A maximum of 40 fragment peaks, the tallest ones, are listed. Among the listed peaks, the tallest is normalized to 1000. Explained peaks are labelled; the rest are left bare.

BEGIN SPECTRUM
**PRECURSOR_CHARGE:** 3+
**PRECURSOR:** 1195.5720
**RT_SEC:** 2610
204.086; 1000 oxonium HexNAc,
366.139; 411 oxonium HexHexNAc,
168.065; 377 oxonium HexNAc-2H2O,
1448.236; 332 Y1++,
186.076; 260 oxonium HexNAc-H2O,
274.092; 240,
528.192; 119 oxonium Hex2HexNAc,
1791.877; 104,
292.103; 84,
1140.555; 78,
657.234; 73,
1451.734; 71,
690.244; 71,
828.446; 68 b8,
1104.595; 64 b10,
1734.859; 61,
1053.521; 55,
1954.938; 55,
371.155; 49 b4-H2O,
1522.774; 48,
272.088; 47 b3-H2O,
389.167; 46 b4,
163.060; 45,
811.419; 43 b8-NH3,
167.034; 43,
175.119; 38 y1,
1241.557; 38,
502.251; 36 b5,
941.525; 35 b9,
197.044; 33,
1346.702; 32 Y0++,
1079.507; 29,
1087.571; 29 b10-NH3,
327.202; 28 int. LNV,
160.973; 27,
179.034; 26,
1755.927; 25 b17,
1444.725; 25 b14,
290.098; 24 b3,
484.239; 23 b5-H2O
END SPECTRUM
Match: SDSVILNVLYGPDAPTISPLNTSYR plus an N-glycan near 892 Da; its composition is open
Conf.: 90%
Other possibilities: -

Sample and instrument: Digestion protease: trypsin. Fragmentation mode: HCD.